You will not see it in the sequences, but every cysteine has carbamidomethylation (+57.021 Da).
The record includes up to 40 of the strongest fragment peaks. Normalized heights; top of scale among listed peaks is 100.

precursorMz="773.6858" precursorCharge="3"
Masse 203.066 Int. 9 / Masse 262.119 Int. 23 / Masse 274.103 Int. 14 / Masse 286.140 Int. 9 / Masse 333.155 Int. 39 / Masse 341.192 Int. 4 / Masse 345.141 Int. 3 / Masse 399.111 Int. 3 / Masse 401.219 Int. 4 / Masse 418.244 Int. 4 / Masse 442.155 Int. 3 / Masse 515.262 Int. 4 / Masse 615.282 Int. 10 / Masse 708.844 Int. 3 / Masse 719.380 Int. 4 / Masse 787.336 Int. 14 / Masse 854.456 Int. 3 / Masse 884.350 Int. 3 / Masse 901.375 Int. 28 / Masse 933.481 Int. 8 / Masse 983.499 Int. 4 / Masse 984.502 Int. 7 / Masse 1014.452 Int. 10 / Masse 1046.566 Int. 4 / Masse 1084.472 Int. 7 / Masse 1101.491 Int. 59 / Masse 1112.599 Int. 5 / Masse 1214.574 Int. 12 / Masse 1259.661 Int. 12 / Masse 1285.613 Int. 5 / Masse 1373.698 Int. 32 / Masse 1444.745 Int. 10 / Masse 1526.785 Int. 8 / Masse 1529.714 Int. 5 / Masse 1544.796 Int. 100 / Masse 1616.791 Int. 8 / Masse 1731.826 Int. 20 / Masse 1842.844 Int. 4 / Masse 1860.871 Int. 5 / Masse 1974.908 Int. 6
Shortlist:
  SDAANEN[+0.9840]GDAPTEIDVNGCKIK | 90%
Modified residues: deamidation on N7; Molecular formula: C93H151N27O40S; Explained intensity: 26%; Protein match: Conserved repeat domain protein (Fjoh_3952, A5FCV7); Protein positions: 3073-3094; Species: Flavobacterium johnsoniae; Neutral mass: 2318.036 Da
Peak labels: 719.380 -> y6; 933.481 -> y8; 1046.566 -> y9; 1373.698 -> y12; 1444.745 -> y13; 1616.791 -> y15; 1731.826 -> y16; 1860.871 -> y17; 1974.908 -> y18; 203.066 -> b2; 274.103 -> b3; 345.141 -> b4; 401.219 -> y7-NH3++; 1842.844 -> y17-H2O; 442.155 -> b5-NH3

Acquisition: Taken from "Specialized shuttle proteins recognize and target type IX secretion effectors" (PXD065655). This sample is of Flavobacterium johnsoniae origin. Conditions of this sample: strain: CJ1827 (streptomycin-resistant derivative of ATCC 17061); material: cell lysate; medium: Casitone Yeast Extract (CYE); extract: anti-GFP co-immunoprecipitation after DSSO cross-linking. Enzyme: trypsin. Measurements were performed with Q Exactive Plus as the instrument. Processing: isotope clusters collapsed and converted to charge 1; other peaks left as measured.